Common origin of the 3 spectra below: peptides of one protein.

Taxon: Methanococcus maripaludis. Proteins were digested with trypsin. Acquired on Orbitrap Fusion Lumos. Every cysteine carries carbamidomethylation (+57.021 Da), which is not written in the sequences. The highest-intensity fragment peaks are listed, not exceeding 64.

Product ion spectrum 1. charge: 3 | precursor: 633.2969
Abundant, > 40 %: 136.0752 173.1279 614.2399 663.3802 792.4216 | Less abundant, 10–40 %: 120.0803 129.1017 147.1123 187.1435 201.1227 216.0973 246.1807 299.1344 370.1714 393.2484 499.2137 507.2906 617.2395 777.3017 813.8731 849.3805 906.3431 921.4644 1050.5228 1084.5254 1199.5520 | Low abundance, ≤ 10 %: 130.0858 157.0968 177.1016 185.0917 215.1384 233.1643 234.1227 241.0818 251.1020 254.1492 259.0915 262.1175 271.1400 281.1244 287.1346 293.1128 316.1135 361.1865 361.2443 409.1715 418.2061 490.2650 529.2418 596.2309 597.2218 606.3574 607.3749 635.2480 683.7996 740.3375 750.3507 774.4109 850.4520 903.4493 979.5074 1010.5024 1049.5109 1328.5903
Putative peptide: TVPSNAEDYEEGVNFVK - 99%
Interpreted peaks: 147.1123 y1 +K | 246.1807 y2 +V | 393.2484 y3 +F | 507.2906 y4 +N | 254.1492 y4++ | 606.3574 y5 +V | 663.3802 y6 +G | 792.4216 y7 +E | 921.4644 y8 +E | 1084.5254 y9 +Y | 1199.5520 y10 +D | 1328.5903 y11 +E | 849.3805 y15++ | 201.1227 b2 +TV | 129.1017 y1-H2O | 130.0858 y1-NH3 | 490.2650 y4-NH3 | 774.4109 y7-H2O | 903.4493 y8-H2O | 173.1279 a2 | 157.0968 int. GV | 185.0917 int. PS | 234.1227 int. NF-CO | 241.0818 int. EE-H2O | 259.0915 int. EE | 262.1175 int. NF | 271.1400 int. GVN | 281.1244 int. PSN-H2O | 293.1128 int. YE | 299.1344 int. PSN | 316.1135 int. AED | 361.1865 int. VNF | 370.1714 int. PSNA | 418.2061 int. GVNF | 499.2137 int. PSNAE | 614.2399 int. PSNAED | 120.0803 imm(F) | 136.0752 imm(Y)

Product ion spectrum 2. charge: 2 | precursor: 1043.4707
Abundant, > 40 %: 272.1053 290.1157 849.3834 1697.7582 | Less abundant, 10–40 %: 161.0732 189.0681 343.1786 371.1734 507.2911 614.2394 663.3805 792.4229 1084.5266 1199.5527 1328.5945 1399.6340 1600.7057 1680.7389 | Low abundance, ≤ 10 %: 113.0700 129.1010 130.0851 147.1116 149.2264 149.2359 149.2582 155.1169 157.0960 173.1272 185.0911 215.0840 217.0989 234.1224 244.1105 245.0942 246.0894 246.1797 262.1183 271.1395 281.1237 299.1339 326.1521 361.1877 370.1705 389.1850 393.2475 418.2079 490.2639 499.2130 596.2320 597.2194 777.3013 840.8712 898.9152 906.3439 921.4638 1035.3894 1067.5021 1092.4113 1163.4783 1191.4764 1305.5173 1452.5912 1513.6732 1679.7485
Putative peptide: GMTVPSNAEDYEEGVNFVK - 99%
Interpreted peaks: 147.1116 y1 +K | 246.1797 y2 +V | 393.2475 y3 +F | 507.2911 y4 +N | 663.3805 y6 +GV | 792.4229 y7 +E | 921.4638 y8 +E | 1084.5266 y9 +Y | 1199.5527 y10 +D | 1328.5945 y11 +E | 1399.6340 y12 +A | 1513.6732 y13 +N | 1600.7057 y14 +S | 1697.7582 y15 +P | 849.3834 y15++ | 898.9152 y16++ +V | 189.0681 b2 +GM | 290.1157 b3 +T | 389.1850 b4 +V | 129.1010 y1-H2O | 130.0851 y1-NH3 | 490.2639 y4-NH3 | 1067.5021 y9-NH3 | 1679.7485 y15-H2O | 1680.7389 y15-NH3 | 840.8712 y15-NH3++ | 272.1053 b3-H2O | 371.1734 b4-H2O | 161.0732 a2 | 262.1183 a3 | 361.1877 a4 | 157.0960 int. GV | 185.0911 int. PS | 271.1395 int. GVN | 281.1237 int. PSN-H2O | 299.1339 int. PSN | 370.1705 int. PSNA | 418.2079 int. GVNF | 499.2130 int. PSNAE | 614.2394 int. PSNAED

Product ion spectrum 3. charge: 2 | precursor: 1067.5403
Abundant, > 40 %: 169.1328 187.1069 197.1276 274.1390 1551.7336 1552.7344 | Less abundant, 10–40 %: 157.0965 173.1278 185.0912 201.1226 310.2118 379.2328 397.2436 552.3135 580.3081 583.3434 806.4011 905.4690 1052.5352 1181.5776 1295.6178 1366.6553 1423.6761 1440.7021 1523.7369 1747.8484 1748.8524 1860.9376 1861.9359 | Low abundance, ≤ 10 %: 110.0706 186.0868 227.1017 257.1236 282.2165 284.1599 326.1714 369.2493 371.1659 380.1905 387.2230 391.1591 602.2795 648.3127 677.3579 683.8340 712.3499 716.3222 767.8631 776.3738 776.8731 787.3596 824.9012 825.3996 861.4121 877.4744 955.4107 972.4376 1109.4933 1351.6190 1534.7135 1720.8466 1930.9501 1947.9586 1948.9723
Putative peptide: TVLEHPEVFENAGQPVISPA - 99%
Interpreted peaks: 187.1069 y2 +PA | 274.1390 y3 +S | 387.2230 y4 +I | 583.3434 y6 +PV | 201.1226 b2 +TV | 580.3081 b5 +LEH | 677.3579 b6 +P | 806.4011 b7 +E | 905.4690 b8 +V | 1052.5352 b9 +F | 1181.5776 b10 +E | 1295.6178 b11 +N | 648.3127 b11++ | 1366.6553 b12 +A | 683.8340 b12++ | 1423.6761 b13 +G | 712.3499 b13++ | 1551.7336 b14 +Q | 776.3738 b14++ | 824.9012 b15++ +P | 1747.8484 b16 +V | 1860.9376 b17 +I | 1947.9586 b18 +S | 1440.7021 y14-NH3 | 1534.7135 b14-NH3 | 767.8631 b14-NH3++ | 1930.9501 b18-NH3 | 173.1278 a2 | 552.3135 a5 | 877.4744 a8 | 1523.7369 a14 | 157.0965 int. SP-CO | 169.1328 int. PV-CO | 185.0912 int. SP | 186.0868 int. NA | 197.1276 int. PV | 227.1017 int. PE | 257.1236 int. AGQ | 310.2118 int. PVI | 326.1714 int. PEV | 371.1659 int. NAGQ | 380.1905 int. LEH | 391.1591 int. FEN | 397.2436 int. PVIS | 602.2795 int. PEVFE | 716.3222 int. PEVFEN | 110.0706 imm(H) | 776.8731 b14++ 13C | 825.3996 b15++ 13C | 1552.7344 b14 13C | 1748.8524 b16 13C | 1861.9359 b17 13C | 1948.9723 b18 13C

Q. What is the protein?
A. Uncharacterized solute-binding protein MMP1652 (MMP1652, P61618).

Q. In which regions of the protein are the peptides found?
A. GMTVPSNAEDYEEGVNFVK (277-295), TVPSNAEDYEEGVNFVK (279-295), TVLEHPEVFENAGQPVISPA (296-315).

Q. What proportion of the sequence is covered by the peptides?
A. They cover 39 of 332 residues (12%).